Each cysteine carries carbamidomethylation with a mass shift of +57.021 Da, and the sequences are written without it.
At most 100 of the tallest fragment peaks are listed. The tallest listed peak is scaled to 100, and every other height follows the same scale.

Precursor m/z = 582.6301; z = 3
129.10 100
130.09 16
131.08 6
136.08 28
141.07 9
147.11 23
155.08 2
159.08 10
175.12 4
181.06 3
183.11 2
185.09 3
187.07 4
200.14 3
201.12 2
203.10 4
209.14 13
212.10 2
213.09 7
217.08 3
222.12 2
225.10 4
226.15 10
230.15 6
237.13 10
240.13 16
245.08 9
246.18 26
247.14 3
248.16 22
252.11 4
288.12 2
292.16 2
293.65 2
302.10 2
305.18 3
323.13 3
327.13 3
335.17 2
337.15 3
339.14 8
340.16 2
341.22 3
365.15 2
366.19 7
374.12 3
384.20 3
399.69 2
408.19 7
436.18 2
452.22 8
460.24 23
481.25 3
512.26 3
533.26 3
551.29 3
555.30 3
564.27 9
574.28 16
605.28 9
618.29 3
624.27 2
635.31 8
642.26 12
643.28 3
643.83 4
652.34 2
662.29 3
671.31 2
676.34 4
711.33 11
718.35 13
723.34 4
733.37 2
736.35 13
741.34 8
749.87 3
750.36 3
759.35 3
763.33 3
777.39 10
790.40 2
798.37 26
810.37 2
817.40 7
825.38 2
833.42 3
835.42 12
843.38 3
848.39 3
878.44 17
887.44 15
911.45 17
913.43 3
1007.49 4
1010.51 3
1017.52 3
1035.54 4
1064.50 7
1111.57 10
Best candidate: KASGGYATVISHNPDTK
Conf.: 99%
Other possibilities: -
PTMs: none | Calculated mass: 1744.8744 Da | Cleavages seen: 11 of 16 | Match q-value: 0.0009 | Cleavage: one end was not made by the enzyme | Stretches of unproven order: K1-A2, S3-Y6, P14-D15
Ion assignments:
- 147.11: y1 +K
- 248.16: y2 +T
- 460.24: y4 +PD
- 574.28: y5 +N
- 711.33: y6 +H
- 798.37: y7 +S
- 399.69: y7 2+
- 911.45: y8 +I
- 1010.51: y9 +V
- 1111.57: y10 +T
- 200.14: b2 +KA
- 564.27: b6
- 635.31: b7 +A
- 736.35: b8 +T
- 835.42: b9 +V
- 1035.54: b11 +IS
- 643.83: b13 2+ +HN
- 749.87: b15 2+ +PD
- 129.10: y1-H2O
- 130.09: y1-NH3
- 230.15: y2-H2O
- 183.11: b2-NH3
- 618.29: b7-NH3
- 718.35: b8-H2O
- 1017.52: b11-H2O
- 327.13: NPD internal
- 339.14: SHN internal
- 365.15: SGGY internal
- 452.22: ISHN internal
- 136.08: imm(Y)

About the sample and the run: Taxon: Mytilus edulis. Sample details: material: digestive gland mitochondria; extract: phosphoprotein enrichment; treatment: hypoxia-reoxygenation (10 min anoxia, 15 min reoxygenation). Proteins were proteolysed with trypsin. Instrument | Q Exactive.